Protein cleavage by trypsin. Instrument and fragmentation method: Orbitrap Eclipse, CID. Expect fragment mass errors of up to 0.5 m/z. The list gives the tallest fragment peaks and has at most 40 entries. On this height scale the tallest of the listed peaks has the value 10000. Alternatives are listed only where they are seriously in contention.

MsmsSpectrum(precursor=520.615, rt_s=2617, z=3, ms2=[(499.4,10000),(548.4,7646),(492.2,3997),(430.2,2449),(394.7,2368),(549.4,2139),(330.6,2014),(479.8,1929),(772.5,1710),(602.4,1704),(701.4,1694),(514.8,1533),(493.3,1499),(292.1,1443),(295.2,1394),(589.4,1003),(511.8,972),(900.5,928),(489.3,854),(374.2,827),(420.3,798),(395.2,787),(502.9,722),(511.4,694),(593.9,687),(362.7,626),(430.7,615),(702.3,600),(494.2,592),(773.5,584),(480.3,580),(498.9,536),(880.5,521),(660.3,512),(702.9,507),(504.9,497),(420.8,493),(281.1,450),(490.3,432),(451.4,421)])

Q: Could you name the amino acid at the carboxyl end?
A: Arginine, symbol R.

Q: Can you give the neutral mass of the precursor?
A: M = (m/z − 1.00728) × 3 = 1558.823 Da.

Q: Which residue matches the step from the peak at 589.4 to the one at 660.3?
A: The peaks are 70.9 apart, matching alanine (A) with residue mass 71.0.

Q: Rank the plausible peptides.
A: [TMTpro]-M[Oxidation]HAQAVIDAAGR
Assignment confidence: 98%

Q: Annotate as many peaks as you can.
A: {"295.2": "b2^2+", "330.6": "b3^2+", "374.2": "y4", "394.7": "b4^2+", "430.2": "b5^2+", "479.8": "b6^2+", "489.3": "y5", "514.8": "prec-18^3+", "589.4": "b2", "593.9": "b8^2+", "602.4": "y6", "660.3": "b3", "701.4": "y7", "702.3": "y7 isotope", "772.5": "y8", "773.5": "y8 isotope", "900.5": "y9"}

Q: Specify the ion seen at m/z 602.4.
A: The peak at m/z 602.4 is y6: the last 6 residues (IDAAGR), charge 1+.

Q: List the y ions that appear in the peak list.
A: y4, y5, y6, y7, y8 and y9.

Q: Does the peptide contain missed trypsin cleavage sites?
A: Zero.